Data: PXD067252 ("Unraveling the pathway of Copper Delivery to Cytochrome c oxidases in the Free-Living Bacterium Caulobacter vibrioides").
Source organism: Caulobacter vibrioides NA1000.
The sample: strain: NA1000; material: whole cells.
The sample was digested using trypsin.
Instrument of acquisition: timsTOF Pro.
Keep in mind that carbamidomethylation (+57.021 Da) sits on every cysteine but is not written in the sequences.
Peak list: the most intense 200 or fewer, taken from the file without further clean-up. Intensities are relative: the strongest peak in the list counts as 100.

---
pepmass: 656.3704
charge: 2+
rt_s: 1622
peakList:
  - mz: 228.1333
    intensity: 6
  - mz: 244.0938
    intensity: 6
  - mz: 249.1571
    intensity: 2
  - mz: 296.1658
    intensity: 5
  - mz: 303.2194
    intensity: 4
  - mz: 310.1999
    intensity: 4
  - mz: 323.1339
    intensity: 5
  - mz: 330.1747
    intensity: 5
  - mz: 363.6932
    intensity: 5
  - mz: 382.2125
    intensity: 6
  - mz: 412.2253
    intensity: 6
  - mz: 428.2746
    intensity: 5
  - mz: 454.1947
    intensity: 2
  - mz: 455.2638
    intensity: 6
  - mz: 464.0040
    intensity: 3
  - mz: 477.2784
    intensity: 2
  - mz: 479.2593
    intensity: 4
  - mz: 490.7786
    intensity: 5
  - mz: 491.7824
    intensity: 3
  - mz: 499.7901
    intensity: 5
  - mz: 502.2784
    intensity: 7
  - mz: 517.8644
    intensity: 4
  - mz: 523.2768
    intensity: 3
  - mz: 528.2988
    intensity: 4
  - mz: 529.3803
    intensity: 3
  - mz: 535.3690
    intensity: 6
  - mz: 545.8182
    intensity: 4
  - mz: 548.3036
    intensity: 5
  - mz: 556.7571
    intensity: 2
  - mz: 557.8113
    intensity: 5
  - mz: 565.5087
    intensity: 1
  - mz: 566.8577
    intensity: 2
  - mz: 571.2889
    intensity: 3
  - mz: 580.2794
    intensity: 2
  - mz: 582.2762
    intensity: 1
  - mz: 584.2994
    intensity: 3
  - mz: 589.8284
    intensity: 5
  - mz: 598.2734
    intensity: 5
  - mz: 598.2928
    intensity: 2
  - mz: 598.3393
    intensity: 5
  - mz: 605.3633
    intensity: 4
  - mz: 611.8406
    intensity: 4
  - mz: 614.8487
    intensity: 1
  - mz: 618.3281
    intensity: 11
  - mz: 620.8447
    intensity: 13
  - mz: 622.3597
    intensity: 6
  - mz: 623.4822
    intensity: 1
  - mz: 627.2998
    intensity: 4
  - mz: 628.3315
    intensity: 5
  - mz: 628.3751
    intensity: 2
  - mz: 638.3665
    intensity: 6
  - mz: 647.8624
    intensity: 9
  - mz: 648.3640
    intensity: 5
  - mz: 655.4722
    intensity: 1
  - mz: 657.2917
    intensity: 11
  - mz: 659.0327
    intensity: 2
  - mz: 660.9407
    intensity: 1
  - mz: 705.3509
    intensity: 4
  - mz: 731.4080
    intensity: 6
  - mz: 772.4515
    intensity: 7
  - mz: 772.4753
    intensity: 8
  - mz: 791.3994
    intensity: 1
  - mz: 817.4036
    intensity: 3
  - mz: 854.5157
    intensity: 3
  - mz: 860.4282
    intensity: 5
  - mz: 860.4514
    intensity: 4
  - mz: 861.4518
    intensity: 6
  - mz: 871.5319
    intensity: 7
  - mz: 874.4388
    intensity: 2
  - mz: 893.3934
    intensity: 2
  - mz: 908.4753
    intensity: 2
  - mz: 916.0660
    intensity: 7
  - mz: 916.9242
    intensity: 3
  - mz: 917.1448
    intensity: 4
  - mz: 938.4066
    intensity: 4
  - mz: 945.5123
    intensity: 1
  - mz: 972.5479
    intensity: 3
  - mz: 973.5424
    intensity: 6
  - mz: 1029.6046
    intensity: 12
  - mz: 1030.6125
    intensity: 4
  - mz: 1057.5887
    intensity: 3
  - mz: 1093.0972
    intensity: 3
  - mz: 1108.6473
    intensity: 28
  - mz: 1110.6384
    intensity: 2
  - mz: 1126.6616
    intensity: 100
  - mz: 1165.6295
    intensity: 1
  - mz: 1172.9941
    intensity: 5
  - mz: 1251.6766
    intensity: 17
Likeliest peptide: ANPGTVNELLRK
Conf.: 99%
Precursor error: -3.4 ppm
Bond coverage: 8 of 11
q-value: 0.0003
Assigned peaks: 303.2194 y2 | 529.3803 y4 | 772.4753 y6 | 871.5319 y7 | 1029.6046 y9 | 1126.6616 y10 | 620.8447 y11^2 | 1165.6295 b11 | 854.5157 y7-NH3 | 1108.6473 y10-H2O | 611.8406 y11-H2O^2 | 323.1339 b4-NH3 | 647.8624 prec-NH3^2 | 244.0938 int(NE) | 648.3640 prec-NH3^2 isotope | 1030.6125 y9 isotope